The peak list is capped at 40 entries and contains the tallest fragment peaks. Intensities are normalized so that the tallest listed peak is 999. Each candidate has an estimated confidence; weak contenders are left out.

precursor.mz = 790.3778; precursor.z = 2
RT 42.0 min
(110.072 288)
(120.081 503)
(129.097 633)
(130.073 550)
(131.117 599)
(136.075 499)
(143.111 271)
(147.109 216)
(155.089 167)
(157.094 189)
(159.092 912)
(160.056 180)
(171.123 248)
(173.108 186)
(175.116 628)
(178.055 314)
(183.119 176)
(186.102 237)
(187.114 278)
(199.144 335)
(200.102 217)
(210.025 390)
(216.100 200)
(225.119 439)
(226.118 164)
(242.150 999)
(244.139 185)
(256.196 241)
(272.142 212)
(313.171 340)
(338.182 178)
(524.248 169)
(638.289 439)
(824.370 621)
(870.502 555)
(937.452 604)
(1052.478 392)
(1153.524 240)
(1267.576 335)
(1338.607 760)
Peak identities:
136.075: imm(Y)
159.092: imm(W)
175.116: y_1
200.102: int. QA
216.100: int. NT
225.119: b_2-NH3
242.150: b_2
338.182: y_2
524.248: y_3
638.289: y_4
824.370: y_5
937.452: y_6
1052.478: y_7
1153.524: y_8
1267.576: y_9
1338.607: y_10
Putative IDs: {"LQANTDLWNE[+57.0215]YR": "90%"}
Modifications: carbamidomethylation on E10
Chemical formula: C69H102N20O23
Precursor error: -1.0 ppm
Precursor neutral mass: 1578.741 Da

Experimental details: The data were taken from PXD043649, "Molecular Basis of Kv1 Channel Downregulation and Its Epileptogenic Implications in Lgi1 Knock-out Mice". Species of origin: Mus musculus. The study asks why Kv1 potassium channels are downregulated in Lgi1 knock-out mice, a model of autosomal dominant lateral temporal lobe epilepsy. Kv1.2 complexes were immunoprecipitated from brains or hippocampi of wild type and Lgi1 knock-out juvenile mice in triplicate and analysed by mass spectrometry to compare the Kv1 interactome. The enzyme used for digestion was trypsin. Instrument: Q Exactive.